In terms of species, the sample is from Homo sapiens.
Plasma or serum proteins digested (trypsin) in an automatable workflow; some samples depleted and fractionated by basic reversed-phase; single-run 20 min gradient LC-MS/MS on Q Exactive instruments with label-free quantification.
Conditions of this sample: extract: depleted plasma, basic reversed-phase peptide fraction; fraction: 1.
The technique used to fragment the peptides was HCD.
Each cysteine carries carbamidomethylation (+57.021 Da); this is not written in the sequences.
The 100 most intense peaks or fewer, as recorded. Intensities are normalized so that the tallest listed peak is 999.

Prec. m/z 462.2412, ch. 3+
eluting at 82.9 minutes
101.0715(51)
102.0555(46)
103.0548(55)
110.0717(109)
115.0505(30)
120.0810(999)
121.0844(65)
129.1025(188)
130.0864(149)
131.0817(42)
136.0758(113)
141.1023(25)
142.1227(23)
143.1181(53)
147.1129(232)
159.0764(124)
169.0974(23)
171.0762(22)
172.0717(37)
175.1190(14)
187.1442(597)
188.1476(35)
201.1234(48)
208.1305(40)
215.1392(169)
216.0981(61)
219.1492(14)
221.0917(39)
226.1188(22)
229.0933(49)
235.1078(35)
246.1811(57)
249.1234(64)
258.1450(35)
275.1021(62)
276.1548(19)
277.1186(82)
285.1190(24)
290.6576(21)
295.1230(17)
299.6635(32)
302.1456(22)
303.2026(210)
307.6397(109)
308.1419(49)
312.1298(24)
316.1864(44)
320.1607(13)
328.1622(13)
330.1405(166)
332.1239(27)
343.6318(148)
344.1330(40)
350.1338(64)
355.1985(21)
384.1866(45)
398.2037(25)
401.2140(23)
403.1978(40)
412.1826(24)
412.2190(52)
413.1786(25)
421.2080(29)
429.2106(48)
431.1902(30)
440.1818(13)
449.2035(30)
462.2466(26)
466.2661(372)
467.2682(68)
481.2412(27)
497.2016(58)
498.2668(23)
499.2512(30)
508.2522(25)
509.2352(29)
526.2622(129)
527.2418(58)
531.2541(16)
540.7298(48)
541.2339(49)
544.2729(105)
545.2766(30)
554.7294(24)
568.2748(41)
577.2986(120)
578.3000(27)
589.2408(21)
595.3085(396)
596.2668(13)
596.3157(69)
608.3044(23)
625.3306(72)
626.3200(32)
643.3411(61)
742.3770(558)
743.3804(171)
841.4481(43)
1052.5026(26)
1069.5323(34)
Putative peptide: TLTGGNVFEYGVK (prob. 0.99)
Modified residues: none; Molecular formula: C63H97N15O20; Theoretical neutral mass: 1383.7034 Da; Backbone bonds with an ion: 9 of 12; Protein: Complement factor H (CFH, P08603); Residues: 97-109; Order not fixed by the main ion series: T1-L2, G4-N6
Assigned peaks: 120.0810 is F immonium, 187.1442 is a2, 742.3770 is y6, 595.3085 is y5, 466.2661 is y4, 147.1129 is y1, 303.2026 is y3, 129.1025 is y1-H2O, 743.3804 is y6 isotope, 215.1392 is b2, 330.1405 is int(TGGN), 130.0864 is y1-NH3, 526.2622 is b6-H2O, 159.0764 is int(TG), 577.2986 is y5-H2O, 136.0758 is Y immonium, 544.2729 is b6, 277.1186 is int(FE), 625.3306 is b7-H2O, 596.3157 is y5 isotope, 467.2682 is y4 isotope, 121.0844 is F immonium isotope, 249.1234 is int(FE-CO), 350.1338 is int(EYG), 216.0981 is int(TGG), 643.3411 is b7, 527.2418 is b6-NH3, 497.2016 is int(FEYG), 246.1811 is y2, 412.2190 is b5-H2O, 229.0933 is int(GGN), 102.0555 is E immonium, 316.1864 is b3, 841.4481 is y7, 131.0817 is int(TG-CO), 221.0917 is int(YG), 172.0717 is int(GN), 188.1476 is a2 isotope, 1069.5323 is y10, 626.3200 is b7-NH3, 545.2766 is b6 isotope, 115.0505 is int(GG), 449.2035 is int(EYGV), 332.1239 is int(EYG-H2O), 578.3000 is y5-H2O isotope, 1052.5026 is y10-NH3, 355.1985 is b4-H2O, 440.1818 is int(FEY), 320.1607 is int(YGV), 328.1622 is int(GGNV)